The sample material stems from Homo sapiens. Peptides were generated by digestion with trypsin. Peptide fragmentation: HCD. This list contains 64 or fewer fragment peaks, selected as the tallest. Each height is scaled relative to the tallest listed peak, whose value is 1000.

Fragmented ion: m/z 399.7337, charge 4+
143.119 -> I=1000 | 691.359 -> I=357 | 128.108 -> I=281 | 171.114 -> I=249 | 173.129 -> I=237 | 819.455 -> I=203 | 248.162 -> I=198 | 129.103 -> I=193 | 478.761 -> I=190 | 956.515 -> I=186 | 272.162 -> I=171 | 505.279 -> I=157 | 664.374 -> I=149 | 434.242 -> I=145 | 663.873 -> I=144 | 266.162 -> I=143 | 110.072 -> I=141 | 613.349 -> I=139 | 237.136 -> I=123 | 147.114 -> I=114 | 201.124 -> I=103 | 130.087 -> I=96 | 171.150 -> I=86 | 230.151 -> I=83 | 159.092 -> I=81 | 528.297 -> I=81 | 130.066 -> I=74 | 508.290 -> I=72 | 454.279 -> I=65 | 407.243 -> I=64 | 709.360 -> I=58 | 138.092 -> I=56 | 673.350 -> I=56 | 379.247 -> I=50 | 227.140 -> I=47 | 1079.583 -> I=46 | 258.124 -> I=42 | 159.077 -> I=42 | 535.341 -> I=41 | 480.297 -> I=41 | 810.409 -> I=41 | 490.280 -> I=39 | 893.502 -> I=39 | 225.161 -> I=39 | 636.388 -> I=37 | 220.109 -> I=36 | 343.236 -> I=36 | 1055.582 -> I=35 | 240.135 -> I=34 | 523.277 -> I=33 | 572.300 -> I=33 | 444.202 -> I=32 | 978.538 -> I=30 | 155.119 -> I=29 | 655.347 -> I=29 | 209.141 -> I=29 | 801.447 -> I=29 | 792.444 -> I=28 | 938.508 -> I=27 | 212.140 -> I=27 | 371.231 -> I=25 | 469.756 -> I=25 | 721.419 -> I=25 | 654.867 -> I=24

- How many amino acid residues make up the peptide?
  It has 14 residues.

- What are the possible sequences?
  * AVVTGLVHKWAWTK, probability 0.99

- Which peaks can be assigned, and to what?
  110.072 is immonium H | 129.103 is y1-H2O+ | 130.087 is y1-NH3+ | 143.119 is a2+ | 147.114 is y1+ | 159.077 is int TG | 159.092 is immonium W | 171.114 is b2+ | 173.129 is int VT-CO | 201.124 is int VT | 209.141 is int VH-CO | 230.151 is y2-H2O+ | 237.136 is int VH | 248.162 is y2+ | 258.124 is int WA | 266.162 is int HK | 272.162 is int TGL | 343.236 is a4+ | 371.231 is b4+ | 407.243 is int GLVH | 434.242 is y3+ | 444.202 is int WAW | 469.756 is y7-H2O++ | 478.761 is y7++ | 505.279 is y4+ | 523.277 is int HKWA | 528.297 is y8++ | 572.300 is int KWAW | 613.349 is y10++ | 654.867 is y11-H2O++ | 663.873 is y11++ | 664.374 is y11++ isotope | 673.350 is y5-H2O+ | 691.359 is y5+ | 801.447 is y6-H2O+ | 819.455 is y6+ | 938.508 is y7-H2O+ | 956.515 is y7+ | 1055.582 is y8+

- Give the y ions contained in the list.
  y1, y2, y3, y4, y5, y6, y7, y8, y10 and y11.